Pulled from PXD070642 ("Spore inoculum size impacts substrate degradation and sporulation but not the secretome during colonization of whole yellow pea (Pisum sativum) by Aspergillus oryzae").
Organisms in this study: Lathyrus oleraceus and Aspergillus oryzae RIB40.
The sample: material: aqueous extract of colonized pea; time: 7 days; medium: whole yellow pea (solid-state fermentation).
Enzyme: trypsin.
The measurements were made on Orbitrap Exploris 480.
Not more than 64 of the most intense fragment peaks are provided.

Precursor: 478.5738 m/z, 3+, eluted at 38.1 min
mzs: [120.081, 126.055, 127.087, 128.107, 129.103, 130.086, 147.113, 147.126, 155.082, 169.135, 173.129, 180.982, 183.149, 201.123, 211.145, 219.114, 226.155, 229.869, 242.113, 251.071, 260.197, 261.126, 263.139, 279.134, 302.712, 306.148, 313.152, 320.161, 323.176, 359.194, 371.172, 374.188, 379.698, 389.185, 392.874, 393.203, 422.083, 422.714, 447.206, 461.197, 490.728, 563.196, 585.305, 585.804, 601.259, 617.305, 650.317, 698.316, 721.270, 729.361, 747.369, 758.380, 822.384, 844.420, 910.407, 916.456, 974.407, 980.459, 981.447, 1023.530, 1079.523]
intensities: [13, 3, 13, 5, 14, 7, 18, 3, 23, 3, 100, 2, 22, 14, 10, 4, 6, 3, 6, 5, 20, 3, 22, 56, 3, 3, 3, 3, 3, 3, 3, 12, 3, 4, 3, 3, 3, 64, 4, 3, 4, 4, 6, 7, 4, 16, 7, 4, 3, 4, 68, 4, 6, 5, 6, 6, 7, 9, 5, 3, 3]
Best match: SIGPVSAHM(+15.99)YDLK - 98%
Modified residues: oxidation on M9
Formula: C63H100N16O20S
Monoisotopic mass: 1432.7021 Da
Precursor error: -1.7 ppm
Matched intensity: 36%
Backbone bonds with an ion: 7 of 12
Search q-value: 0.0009
Protein match: DNA, SC102 (AO090102000092, Q2UB64)
Position in protein: 193-205
Organism: Aspergillus oryzae
Neutral mass: 1432.700 Da
Residues the ladder does not order: S1-I2, G3-P4, H8-D11
Peak identities: 173.129 [a2], 260.197 [y2], 147.113 [y1], 617.305 [y11^2+], 201.123 [b2], 129.103 [y1-H2O], 980.459 [y8], 130.086 [y1-NH3], 585.804 [y11-CH4SO^2+ 13C], 916.456 [y8-CH4SO], 585.305 [y11-CH4SO^2+], 822.384 [y6], 490.728 [y8^2+], 447.206 [y7^2+], 758.380 [y6-CH4SO], 563.196 [internal-HM(+15.99)YD], 1079.523 [y9]